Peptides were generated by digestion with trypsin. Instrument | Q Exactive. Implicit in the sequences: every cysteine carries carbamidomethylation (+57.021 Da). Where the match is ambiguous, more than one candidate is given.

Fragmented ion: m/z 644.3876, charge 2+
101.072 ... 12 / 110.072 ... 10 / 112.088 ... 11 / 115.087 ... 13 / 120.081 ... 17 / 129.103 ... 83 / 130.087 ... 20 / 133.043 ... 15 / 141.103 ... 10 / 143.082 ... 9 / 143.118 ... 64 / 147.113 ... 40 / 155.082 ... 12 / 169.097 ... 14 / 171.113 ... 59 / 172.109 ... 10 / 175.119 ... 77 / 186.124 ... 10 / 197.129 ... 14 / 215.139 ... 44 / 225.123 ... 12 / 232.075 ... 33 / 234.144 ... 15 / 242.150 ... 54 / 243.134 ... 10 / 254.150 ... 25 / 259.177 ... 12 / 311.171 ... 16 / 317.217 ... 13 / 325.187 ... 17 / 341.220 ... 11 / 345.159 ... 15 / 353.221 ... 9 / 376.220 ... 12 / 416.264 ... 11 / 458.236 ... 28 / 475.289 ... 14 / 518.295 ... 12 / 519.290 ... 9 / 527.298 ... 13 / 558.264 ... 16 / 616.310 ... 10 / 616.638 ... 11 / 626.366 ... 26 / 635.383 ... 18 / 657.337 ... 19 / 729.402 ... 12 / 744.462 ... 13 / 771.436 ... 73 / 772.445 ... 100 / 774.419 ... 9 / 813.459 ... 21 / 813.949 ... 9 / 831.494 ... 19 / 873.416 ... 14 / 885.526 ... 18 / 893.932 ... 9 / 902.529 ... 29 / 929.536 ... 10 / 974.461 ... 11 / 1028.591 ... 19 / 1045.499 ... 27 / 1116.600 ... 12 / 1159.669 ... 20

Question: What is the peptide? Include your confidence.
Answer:
  KGSLASGLVSAGLK (confidence 99%)

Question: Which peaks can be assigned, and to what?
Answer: 147.113 = y1; 317.217 = y3; 475.289 = y5; 744.462 = y8; 831.494 = y9; 902.529 = y10; 1159.669 = y13; 186.124 = b2; 1028.591 = b12; 129.103 = y1-H2O; 130.087 = y1-NH3; 169.097 = b2-NH3; 635.383 = parent-H2O^2
Probable second peptide in the scan: AVACLPGVAATQK, 2+, precursor 643.35. Ions: 171.113 = b2; 242.150 = b3; 376.220 = y3; 518.295 = y5; 771.436 = y8